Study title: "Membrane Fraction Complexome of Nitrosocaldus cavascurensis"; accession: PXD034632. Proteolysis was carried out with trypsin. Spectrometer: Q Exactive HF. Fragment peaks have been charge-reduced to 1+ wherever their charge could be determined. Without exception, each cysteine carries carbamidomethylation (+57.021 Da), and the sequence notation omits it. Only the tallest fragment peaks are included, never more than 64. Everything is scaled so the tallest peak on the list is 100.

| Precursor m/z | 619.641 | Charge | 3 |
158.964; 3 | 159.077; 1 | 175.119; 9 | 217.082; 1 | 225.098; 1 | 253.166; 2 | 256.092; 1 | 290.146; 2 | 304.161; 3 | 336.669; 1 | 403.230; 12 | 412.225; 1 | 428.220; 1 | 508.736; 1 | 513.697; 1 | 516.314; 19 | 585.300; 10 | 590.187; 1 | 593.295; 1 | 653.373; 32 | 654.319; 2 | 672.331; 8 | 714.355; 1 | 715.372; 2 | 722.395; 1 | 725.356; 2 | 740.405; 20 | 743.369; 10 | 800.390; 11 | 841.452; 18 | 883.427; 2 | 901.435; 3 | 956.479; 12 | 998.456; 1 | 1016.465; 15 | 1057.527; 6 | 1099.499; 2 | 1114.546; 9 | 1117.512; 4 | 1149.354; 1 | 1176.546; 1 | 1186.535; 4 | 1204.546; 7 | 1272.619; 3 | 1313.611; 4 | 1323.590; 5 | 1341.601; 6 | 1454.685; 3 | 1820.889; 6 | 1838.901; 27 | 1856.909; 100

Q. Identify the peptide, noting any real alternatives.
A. IREADSAGTDTSHLVER (0.99)

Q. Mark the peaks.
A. 1856.909 [parent], 653.373 [y5], 740.405 [y6], 516.314 [y4], 841.452 [y7], 1016.465 [b10], 956.479 [y8], 403.230 [y3], 800.390 [b8], 585.300 [b5], 743.369 [b7], 1114.546 [y10], 175.119 [y1], 672.331 [b6], 1204.546 [b12], 1341.601 [b13], 1057.527 [y9], 1323.590 [b13-H2O], 1117.512 [b11], 1186.535 [b12-H2O], 1313.611 [a13], 1272.619 [y12], 1454.685 [b14], 304.161 [y2], 901.435 [b9], 654.319 [b6-H2O], 883.427 [b9-H2O], 725.356 [b7-H2O], 253.166 [b2-NH3], 715.372 [a7], 1099.499 [b11-H2O], 217.082 [int. TD], 225.098 [int. SH], 1176.546 [a12], 336.669 [b6^2], 412.225 [y7-H2O^2], 159.077 [int. SA], 998.456 [b10-H2O], 722.395 [y6-H2O], 593.295 [y11^2], 508.736 [b10^2]

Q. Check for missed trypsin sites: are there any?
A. 1 (after R2).

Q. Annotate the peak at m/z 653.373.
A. The identity of the m/z 653.373 peak is y5: the last 5 residues (HLVER), charge 1+.